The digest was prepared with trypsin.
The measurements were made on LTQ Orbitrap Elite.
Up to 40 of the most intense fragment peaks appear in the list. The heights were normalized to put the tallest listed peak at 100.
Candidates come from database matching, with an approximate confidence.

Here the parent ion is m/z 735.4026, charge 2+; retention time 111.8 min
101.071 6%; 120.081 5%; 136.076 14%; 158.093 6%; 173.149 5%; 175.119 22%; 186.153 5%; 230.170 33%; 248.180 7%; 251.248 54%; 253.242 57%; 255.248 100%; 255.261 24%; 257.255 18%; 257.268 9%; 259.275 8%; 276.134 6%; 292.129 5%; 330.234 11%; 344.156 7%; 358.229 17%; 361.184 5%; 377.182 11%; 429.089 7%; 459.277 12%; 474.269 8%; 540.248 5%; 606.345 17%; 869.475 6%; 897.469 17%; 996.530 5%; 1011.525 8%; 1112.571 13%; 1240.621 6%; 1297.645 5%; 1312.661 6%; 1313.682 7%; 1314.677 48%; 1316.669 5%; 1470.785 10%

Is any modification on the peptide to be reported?
Yes, a TMT 6/10/11-plex tag on the N-terminus.

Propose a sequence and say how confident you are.
[TMT6plex]-QTFQYVLGER, probability 99%

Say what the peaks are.
- 101.071: Q immonium
- 120.081: F immonium
- 136.076: Y immonium
- 158.093: y1-NH3
- 175.119: y1
- 230.170: cleaved tag
- 330.234: a1
- 344.156: y3-NH3
- 358.229: b1
- 361.184: y3
- 377.182: internal TFQ
- 459.277: b2
- 474.269: y4
- 540.248: internal TFQY
- 606.345: b3
- 869.475: a5
- 897.469: b5
- 996.530: b6
- 1011.525: y8
- 1112.571: y9

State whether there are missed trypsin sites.
There are none.

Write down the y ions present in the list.
y1, y3, y4, y8 and y9.